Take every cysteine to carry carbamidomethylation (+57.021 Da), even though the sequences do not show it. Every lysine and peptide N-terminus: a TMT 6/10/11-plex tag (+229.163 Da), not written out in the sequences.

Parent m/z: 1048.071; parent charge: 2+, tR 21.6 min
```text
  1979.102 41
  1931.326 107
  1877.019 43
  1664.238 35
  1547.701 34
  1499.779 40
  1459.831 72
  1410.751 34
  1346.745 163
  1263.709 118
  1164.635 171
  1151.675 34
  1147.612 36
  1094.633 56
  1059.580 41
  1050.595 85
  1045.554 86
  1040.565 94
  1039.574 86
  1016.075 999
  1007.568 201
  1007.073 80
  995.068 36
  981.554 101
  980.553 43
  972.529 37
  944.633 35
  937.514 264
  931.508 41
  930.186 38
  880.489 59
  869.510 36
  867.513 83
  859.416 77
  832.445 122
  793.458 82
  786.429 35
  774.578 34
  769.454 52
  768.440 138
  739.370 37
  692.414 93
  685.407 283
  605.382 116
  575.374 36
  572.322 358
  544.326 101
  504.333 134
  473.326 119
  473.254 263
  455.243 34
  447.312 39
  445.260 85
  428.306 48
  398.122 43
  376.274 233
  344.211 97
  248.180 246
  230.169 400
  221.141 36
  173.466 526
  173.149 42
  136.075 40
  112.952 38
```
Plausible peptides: {"NEVLM[Oxidation]VNIGSTSTGAK": 0.99}
Calculated mass: 2094.1397 Da
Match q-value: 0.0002
Protein: Eukaryotic translation initiation factor 2 subunit gamma (CTHT_0054370, G0SBQ1)
Observed mass: 2094.127 Da
Marked peaks: 376.27 is y1; 447.31 is y2; 504.33 is y3; 605.38 is y4; 692.41 is y5; 793.46 is y6; 880.49 is y7; 937.51 is y8; 1050.60 is y9; 1164.64 is y10; 1263.71 is y11; 1410.75 is y12; 344.21 is b1; 473.25 is b2; 572.32 is b3; 685.41 is b4; 832.45 is b5; 931.51 is b6; 1045.55 is b7; 1147.61 is y10-NH3; 1346.75 is y12-CH4SO; 1459.83 is y13-CH4SO; 455.24 is b2-H2O; 768.44 is b5-CH4SO; 867.51 is b6-CH4SO; 981.55 is b7-CH4SO; 1094.63 is b8-CH4SO; 445.26 is a2; 544.33 is a3; 1016.08 is p-CH4SO(2+); 230.17 is intact tag

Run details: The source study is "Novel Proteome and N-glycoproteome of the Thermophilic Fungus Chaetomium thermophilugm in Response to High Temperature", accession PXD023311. Sample origin: Thermochaetoides thermophila. Conditions of this sample: strain: CGMCC 3.17990; material: mycelium; medium: CCM medium; time: 3 days growth; temperature: 30, 50 and 55 °C mixed in one TMT set; fraction: 10. The enzyme used for digestion was trypsin. Mass spectrometer Q Exactive Plus, fragmentation HCD.